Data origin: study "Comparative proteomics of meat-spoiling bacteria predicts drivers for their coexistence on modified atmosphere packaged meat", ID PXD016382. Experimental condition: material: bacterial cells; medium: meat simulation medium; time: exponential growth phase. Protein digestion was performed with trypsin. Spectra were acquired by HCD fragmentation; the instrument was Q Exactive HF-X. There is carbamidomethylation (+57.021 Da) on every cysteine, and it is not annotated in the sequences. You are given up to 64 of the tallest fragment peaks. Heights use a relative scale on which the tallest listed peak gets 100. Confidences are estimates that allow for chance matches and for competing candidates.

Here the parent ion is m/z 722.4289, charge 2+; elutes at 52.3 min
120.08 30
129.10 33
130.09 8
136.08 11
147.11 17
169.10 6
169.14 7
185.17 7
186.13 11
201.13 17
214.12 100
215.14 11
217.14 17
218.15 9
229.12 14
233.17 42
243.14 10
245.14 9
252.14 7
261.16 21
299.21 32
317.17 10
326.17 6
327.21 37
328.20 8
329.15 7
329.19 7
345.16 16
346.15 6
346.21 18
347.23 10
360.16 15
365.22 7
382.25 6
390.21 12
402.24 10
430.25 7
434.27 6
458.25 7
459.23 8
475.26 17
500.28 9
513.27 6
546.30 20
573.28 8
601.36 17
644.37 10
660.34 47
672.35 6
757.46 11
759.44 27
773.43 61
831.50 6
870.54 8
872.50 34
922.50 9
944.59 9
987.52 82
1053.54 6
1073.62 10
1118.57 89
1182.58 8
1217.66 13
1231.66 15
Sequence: LEKELEELITVK
Conf.: 90%
Modifications: none
Calculated monoisotopic mass: 1442.8232 Da
Mass error: +13.9 ppm
Share of listed intensity explained: 12%
Cleavages seen: 6 of 11
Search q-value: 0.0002
Species: Carnobacterium maltaromaticum
Observed mass: 1442.843 Da
Stretches of unproven order: L1-E2, E6-I9, T10-V11
Marked peaks: 147.11 (y1); 347.23 (y3); 831.50 (y7); 944.59 (y8); 1073.62 (y9); 601.36 (y10(2+)); 243.14 (b2); 500.28 (b4); 129.10 (y1-H2O); 130.09 (y1-NH3); 215.14 (a2)
Looks chimeric with: GGVIMDVINAEQAK [z=2] - 214.12 (b3); 218.15 (y2); 327.21 (b4); 346.21 (y3); 458.25 (b5); 475.26 (y4); 546.30 (y5); 573.28 (b6); 660.34 (y6); 672.35 (b7); 773.43 (y7); 872.50 (y8); 987.52 (y9); 1118.57 (y10); 1231.66 (y11)